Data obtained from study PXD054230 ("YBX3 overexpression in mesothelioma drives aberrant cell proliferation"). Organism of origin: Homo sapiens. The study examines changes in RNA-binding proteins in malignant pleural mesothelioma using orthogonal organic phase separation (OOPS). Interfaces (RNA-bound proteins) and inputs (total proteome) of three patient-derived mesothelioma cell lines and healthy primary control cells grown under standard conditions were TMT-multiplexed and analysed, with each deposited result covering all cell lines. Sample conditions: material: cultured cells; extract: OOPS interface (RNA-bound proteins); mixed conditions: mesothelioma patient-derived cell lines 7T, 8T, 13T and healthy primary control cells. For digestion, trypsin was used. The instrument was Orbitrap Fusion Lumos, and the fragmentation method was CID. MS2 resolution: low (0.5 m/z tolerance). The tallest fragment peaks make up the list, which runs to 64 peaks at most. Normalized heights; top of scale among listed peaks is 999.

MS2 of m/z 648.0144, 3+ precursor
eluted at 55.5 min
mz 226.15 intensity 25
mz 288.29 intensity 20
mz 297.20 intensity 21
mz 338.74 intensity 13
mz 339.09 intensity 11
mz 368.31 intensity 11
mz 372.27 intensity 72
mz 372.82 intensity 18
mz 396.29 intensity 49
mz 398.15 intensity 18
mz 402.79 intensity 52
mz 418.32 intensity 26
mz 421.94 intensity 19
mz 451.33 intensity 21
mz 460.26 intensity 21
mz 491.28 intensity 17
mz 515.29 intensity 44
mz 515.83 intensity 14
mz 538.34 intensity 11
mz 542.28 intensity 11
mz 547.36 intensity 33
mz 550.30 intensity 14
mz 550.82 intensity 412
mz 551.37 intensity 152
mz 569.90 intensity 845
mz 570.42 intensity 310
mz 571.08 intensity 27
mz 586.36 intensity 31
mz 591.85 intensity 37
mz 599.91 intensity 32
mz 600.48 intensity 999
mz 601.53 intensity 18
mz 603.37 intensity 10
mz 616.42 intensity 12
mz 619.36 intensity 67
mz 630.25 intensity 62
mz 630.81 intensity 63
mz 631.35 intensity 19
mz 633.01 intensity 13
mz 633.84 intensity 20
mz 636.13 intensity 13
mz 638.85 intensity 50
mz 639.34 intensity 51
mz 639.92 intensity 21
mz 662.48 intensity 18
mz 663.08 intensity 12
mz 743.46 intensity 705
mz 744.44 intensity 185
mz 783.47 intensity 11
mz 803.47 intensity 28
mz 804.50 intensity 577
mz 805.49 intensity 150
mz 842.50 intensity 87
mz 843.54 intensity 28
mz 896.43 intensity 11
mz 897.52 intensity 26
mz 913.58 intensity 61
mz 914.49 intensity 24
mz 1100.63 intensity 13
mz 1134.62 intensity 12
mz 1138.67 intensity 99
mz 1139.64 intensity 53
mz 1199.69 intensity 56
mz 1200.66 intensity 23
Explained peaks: 288.29 is y2, 460.26 is y4, 547.36 is y5, 743.46 is y7, 372.27 is y7(2+), 842.50 is y8, 913.58 is y9, 1138.67 is y11, 569.90 is y11(2+), 633.84 is y12(2+), 619.36 is b3, 804.50 is b5, 1100.63 is b8, 550.82 is b8(2+), 1199.69 is b9, 600.48 is b9(2+), 744.44 is y7+i, 805.49 is b5+i, 843.54 is y8+i, 914.49 is y9+i, 1139.64 is y11+i, 1200.66 is b9+i
Peptide candidates:
  (+304.21)-DAQGQPQAVPVSGDLR (confidence 0.99)
Theoretical neutral mass: 1941.0240 Da
Error: -1.4 ppm
Matched intensity: 76%
From protein: Tenascin-X (TNXB, P22105)
Observed mass: 1941.021 Da